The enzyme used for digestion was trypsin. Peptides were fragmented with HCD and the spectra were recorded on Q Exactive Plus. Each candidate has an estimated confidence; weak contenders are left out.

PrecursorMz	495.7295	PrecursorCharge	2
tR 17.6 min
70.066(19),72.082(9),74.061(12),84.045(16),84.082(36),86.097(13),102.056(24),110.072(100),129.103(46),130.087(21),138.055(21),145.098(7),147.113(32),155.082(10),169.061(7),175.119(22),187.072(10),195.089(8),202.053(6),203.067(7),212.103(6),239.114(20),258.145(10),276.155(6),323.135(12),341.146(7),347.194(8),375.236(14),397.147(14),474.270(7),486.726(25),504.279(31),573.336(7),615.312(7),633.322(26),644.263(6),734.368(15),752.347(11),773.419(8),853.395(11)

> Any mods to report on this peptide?
Modifications to report: none.

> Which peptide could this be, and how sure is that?
HTFEEAEK, high, 99%

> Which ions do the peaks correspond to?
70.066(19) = ?,72.082(9) = ?,74.061(12) = imm(T),84.045(16) = imm(E-H2O),84.082(36) = imm(K-NH3),86.097(13) = ?,102.056(24) = imm(E),110.072(100) = imm(H),129.103(46) = y1-H2O+,130.087(21) = y1-NH3+,138.055(21) = ?,145.098(7) = ?,147.113(32) = y1+,155.082(10) = ?,169.061(7) = ?,175.119(22) = ?,187.072(10) = ?,195.089(8) = ?,202.053(6) = ?,203.067(7) = ?,212.103(6) = ?,239.114(20) = b2+,258.145(10) = y2-H2O+,276.155(6) = y2+,323.135(12) = ?,341.146(7) = ?,347.194(8) = y3+,375.236(14) = ?,397.147(14) = ?,474.270(7) = ?,486.726(25) = precursor-H2O++,504.279(31) = ?,573.336(7) = ?,615.312(7) = ?,633.322(26) = ?,644.263(6) = b5+,734.368(15) = ?,752.347(11) = y6+,773.419(8) = ?,853.395(11) = y7+

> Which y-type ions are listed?
y1, y2, y3, y6 and y7.

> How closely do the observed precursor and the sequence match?
The calculated m/z is 495.7300, so the error is -1.0 ppm.

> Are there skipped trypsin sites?
There are none.